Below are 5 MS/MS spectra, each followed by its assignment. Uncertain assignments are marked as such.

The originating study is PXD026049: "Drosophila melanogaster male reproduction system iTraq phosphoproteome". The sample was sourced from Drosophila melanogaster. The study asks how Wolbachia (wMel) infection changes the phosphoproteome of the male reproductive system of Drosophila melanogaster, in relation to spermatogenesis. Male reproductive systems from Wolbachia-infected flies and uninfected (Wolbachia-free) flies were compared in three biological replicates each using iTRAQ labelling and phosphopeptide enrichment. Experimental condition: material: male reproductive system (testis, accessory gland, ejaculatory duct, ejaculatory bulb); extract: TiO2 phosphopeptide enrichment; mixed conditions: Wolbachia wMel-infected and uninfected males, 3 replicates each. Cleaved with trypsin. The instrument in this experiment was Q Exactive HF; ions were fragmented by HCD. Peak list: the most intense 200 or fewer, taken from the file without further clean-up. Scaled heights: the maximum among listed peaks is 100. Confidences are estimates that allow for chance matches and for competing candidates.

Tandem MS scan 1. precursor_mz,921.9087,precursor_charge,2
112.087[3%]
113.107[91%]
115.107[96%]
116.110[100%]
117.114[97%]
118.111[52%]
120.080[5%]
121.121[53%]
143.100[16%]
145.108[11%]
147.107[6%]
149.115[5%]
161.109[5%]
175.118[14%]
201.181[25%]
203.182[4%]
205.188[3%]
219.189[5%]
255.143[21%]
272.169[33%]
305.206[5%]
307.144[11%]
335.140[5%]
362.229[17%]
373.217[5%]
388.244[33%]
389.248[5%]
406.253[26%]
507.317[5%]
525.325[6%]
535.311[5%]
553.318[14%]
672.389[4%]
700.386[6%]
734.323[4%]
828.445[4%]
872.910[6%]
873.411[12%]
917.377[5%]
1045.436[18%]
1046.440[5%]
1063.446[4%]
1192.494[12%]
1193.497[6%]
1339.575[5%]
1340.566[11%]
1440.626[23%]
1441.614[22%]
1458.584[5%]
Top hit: [+304.2054]-TFFGAGGS[+79.9663]NSC[+57.0215]TPR (confidence 0.75); or [+304.2054]-TFFGAGGSNS[+79.9663]C[+57.0215]TPR (confidence 0.15); or [+304.2054]-TFFGAGGSNSC[+57.0215]T[+79.9663]PR (confidence 0.05)
Measured neutral mass: 1841.803 Da
Assignments, assuming the first:
mz,ion
175.118,y1
272.169,y2
373.217,y3
734.323,y6
406.253,b1
553.318,b2
700.386,b3
828.445,b5
255.143,y2-NH3
917.377,y9-H3PO4
1045.436,y11-H3PO4
1192.494,y12-H3PO4
1339.575,y13-H3PO4
535.311,b2-H2O
525.325,a2
672.389,a3
872.910,precursor-H3PO4²⁺
112.087,R-NH3 immonium
113.107,reporter
115.107,reporter
116.110,reporter
117.114,reporter
118.111,reporter
121.121,reporter
873.411,precursor-H3PO4²⁺ M+1
1046.440,y11-H3PO4 M+1
1193.497,y12-H3PO4 M+1

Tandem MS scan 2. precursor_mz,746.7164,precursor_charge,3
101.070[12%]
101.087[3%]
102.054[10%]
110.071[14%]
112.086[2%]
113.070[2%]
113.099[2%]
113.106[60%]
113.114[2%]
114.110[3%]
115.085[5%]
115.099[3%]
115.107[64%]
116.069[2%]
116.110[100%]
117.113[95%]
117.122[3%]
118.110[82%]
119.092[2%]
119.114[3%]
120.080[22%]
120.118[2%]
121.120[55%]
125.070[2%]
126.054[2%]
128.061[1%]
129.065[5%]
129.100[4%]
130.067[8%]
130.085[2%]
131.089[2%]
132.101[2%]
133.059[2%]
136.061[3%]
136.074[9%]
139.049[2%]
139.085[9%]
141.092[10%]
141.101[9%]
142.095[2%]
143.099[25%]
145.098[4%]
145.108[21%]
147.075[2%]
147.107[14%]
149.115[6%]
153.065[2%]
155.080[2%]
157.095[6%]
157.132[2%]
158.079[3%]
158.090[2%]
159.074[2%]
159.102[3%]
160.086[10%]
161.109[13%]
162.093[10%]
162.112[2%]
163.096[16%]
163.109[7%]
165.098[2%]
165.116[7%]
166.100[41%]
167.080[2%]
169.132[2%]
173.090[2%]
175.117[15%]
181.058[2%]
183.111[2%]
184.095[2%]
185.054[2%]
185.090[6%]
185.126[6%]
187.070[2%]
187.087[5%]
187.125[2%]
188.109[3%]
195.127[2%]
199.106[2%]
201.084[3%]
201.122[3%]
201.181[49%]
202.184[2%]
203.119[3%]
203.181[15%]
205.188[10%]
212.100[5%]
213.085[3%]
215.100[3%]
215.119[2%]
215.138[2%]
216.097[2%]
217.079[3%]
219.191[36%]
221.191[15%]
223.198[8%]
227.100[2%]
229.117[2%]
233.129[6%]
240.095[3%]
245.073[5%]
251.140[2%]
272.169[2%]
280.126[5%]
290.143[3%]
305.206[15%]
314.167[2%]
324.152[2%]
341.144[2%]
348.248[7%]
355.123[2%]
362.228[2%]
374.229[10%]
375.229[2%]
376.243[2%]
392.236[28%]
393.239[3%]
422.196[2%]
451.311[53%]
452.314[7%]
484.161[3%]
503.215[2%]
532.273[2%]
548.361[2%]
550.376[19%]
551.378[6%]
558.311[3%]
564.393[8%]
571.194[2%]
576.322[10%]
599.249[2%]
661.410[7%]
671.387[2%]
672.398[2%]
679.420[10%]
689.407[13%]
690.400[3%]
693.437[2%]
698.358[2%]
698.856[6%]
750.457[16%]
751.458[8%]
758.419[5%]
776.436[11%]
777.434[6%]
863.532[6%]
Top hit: [+304.2054]-SPSISTS[+79.9663]SNEIAEVK[+304.2054] isolated at M+1 (confidence 0.35); or [+304.2054]-SPSIST[+79.9663]SSNEIAEVK[+304.2054] isolated at M+1 (confidence 0.25); or [+304.2054]-SPSIST[+79.9663]SSN[+0.9840]EIAEVK[+304.2054] (confidence 0.20); or [+304.2054]-SPSISTSS[+79.9663]NEIAEVK[+304.2054] isolated at M+1 (confidence 0.15)
Measured neutral mass: 2237.127 Da (M+1 peak)
Assignments, assuming the first:
mz,ion
451.311,y1
550.376,y2
679.420,y3
750.457,y4
863.532,y5
392.236,b1
576.322,b3
689.407,b4
776.436,b5
661.410,y3-H2O
558.311,b3-H2O
758.419,b5-H2O
102.054,E immonium
305.206,tag ion
113.106,reporter
113.114,reporter
114.110,reporter
115.107,reporter
116.110,reporter
117.113,reporter
117.122,reporter
118.110,reporter
119.114,reporter
120.118,reporter
121.120,reporter
393.239,b1 M+1
452.314,y1 M+1
551.378,y2 M+1
751.458,y4 M+1
777.434,b5 M+1

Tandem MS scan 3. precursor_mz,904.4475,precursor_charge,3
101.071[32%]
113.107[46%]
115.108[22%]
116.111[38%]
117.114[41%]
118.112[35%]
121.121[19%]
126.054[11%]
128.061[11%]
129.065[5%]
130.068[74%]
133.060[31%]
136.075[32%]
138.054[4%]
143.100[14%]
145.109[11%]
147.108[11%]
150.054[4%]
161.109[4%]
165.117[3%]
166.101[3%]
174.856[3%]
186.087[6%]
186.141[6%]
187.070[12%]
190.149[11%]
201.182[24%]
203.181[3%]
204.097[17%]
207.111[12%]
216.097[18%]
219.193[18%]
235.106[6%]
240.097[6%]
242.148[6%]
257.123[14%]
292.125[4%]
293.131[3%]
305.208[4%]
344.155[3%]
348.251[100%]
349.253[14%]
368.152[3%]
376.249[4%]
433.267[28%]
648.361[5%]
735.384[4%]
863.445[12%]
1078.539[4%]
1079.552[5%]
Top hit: [+304.2054]-QSQSQSQAQGLGQSQQQIQYAN (confidence 0.90)
Mods: an iTRAQ 8-plex tag on the N-terminus | Monoisotopic mass: 2710.3214 Da | Error: -0.3 ppm | Measured neutral mass: 2710.321 Da
Assignments:
mz,ion
133.060,y1
204.097,y2
433.267,b1
648.361,b3
735.384,b4
863.445,b5
1078.539,b7
186.087,y2-H2O
187.070,y2-NH3
257.123,internal AQG
344.155,internal QSQ
101.071,Q immonium
136.075,Y immonium
113.107,reporter
115.108,reporter
116.111,reporter
117.114,reporter
118.112,reporter
121.121,reporter

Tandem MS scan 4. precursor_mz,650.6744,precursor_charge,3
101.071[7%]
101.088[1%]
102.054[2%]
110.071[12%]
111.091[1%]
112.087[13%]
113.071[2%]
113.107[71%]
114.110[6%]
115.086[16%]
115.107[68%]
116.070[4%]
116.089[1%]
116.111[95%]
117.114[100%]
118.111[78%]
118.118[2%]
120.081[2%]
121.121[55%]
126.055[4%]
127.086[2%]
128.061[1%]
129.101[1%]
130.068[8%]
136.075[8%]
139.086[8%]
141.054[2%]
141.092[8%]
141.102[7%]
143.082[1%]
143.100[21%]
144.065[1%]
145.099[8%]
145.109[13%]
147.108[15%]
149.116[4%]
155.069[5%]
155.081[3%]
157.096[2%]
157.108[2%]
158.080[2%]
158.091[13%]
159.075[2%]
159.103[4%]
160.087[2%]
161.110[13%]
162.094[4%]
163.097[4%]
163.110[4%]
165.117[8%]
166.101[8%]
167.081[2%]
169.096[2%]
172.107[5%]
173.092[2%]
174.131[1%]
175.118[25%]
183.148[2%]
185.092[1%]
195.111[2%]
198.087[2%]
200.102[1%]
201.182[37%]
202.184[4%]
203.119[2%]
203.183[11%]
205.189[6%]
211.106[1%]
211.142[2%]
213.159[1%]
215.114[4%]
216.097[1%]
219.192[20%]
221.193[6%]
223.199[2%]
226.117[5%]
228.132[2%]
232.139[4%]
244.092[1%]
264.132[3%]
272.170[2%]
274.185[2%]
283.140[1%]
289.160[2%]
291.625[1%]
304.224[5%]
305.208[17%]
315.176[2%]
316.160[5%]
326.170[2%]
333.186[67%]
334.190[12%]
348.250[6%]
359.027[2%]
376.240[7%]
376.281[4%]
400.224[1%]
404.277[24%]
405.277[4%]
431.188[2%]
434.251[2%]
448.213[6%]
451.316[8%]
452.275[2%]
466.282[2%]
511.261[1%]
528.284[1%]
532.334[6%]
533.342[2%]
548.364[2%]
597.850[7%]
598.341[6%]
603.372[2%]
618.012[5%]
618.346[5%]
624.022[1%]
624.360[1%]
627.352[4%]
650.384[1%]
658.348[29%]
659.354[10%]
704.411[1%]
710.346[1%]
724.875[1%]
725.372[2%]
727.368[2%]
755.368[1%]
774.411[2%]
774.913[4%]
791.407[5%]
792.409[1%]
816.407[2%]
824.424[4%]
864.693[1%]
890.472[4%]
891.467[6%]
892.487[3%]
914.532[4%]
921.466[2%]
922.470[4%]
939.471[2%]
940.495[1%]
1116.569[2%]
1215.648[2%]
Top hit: [+304.2054]-VQATARPPS[+79.9663]PLN[+0.9840]TGR (confidence 0.70)
Measured neutral mass: 1949.001 Da
Assignments:
mz,ion
175.118,y1
232.139,y2
333.186,y3
448.213,y4
658.348,y6
404.277,b1
532.334,b2
603.372,b3
466.282,b6²⁺
157.108,y1-H2O
158.091,y1-NH3
215.114,y2-NH3
315.176,y3-H2O
316.160,y3-NH3
431.188,y4-NH3
216.097,y4-NH3²⁺
727.368,y7-H3PO4
824.424,y8-H3PO4
921.466,y9-H3PO4
724.875,y14-H3PO4²⁺
914.532,b6-NH3
597.850,b9-H3PO4²⁺
376.281,a1
618.012,precursor-H3PO4³⁺
326.170,internal PLN[+0.9840]
101.071,Q immonium
112.087,R-NH3 immonium
305.208,tag ion
113.107,reporter
114.110,reporter
115.107,reporter
116.111,reporter
117.114,reporter
118.111,reporter
118.118,reporter
121.121,reporter
334.190,y3 M+1
405.277,b1 M+1
533.342,b2 M+1
618.346,precursor-H3PO4³⁺ M+1
659.354,y6 M+1

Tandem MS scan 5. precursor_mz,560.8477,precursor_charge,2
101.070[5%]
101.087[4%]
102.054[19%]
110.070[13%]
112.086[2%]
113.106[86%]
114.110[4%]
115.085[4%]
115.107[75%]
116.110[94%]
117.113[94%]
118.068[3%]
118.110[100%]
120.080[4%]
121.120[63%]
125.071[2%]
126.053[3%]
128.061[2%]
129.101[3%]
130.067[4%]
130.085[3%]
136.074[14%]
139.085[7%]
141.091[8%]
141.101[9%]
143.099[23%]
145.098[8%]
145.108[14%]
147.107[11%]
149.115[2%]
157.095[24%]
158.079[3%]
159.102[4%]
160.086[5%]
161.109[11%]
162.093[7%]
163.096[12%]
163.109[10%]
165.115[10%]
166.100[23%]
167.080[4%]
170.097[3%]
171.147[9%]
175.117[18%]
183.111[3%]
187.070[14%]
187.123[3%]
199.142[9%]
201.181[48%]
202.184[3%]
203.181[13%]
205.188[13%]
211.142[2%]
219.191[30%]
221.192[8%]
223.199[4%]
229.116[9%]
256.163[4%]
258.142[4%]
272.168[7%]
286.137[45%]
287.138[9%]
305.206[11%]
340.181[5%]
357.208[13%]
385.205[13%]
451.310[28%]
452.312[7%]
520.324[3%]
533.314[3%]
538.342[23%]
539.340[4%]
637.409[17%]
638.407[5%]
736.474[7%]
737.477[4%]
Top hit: VGEVVVSK[+304.2054] (confidence 0.99)
Mods: an iTRAQ 8-plex tag on K8 | Monoisotopic mass: 1119.6806 Da | Error: +0.2 ppm | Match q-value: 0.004 | Measured neutral mass: 1119.681 Da
Assignments:
mz,ion
451.310,y1
538.342,y2
637.409,y3
736.474,y4
157.095,b2
286.137,b3
385.205,b4
520.324,y2-H2O
139.085,b2-H2O
129.101,a2
258.142,a3
357.208,a4
102.054,E immonium
305.206,tag ion
113.106,reporter
114.110,reporter
115.107,reporter
116.110,reporter
117.113,reporter
118.110,reporter
121.120,reporter
287.138,b3 M+1
452.312,y1 M+1
638.407,y3 M+1
737.477,y4 M+1